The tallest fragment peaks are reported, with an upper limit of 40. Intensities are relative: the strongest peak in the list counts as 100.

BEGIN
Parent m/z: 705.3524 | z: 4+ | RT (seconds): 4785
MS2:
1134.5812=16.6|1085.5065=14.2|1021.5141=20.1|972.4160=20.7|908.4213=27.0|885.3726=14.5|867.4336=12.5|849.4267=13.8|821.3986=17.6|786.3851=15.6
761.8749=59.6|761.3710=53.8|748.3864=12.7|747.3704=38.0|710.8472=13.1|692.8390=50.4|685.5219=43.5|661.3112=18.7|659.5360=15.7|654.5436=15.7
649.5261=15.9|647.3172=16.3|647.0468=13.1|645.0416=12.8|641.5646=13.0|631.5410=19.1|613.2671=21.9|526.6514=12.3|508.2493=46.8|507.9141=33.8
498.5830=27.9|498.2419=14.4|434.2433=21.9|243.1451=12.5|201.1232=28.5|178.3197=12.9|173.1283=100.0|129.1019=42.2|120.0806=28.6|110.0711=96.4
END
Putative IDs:
1) TVNKVC[Carbamidomethyl]FHPTEAHVLLSGSQDGFM[Oxidation]K	high, 90%
Explained intensity: 67% | Cleavages seen: 9 of 24 | Protein's organism: Homo sapiens | Residues whose order the peaks leave open: T1-V2, N3-F7, H8-A12, V14-L15, G18-Q20, G22-K25
Matched peaks:
173.1283,a2
110.0711,immonium H
761.8749,b13^2 M+1
761.3710,b13^2
692.8390,b12^2
508.2493,b13^3 M+1
129.1019,y1-H2O
507.9141,b13^3
120.0806,immonium F
201.1232,b2
908.4213,y17-NH3^2
434.2433,y4-CH4SO
613.2671,y5
972.4160,y9
1134.5812,y11-CH4SO
885.3726,y8
498.2419,y4
1085.5065,y10
849.4267,b7
867.4336,b15^2
243.1451,internal NK

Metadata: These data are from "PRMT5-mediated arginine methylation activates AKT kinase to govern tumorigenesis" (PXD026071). The sample was taken from Homo sapiens. HA-AKT1 immunoprecipitated from transfected HEK293T cells, SDS-PAGE band excised, trypsin digested; EASY nLC 1200, C18 50 cm column, 180 min gradient; Orbitrap Fusion Lumos DDA with HCD; MaxQuant search. Sample conditions: strain: HEK293T; material: cells; genotype: HA-AKT1 overexpression; time: 48 h post transfection; extract: HA immunoprecipitation, AKT1 gel band. Peptides were produced with trypsin as the protease. Instrument used: Orbitrap Fusion Lumos. Fragmentation used: HCD.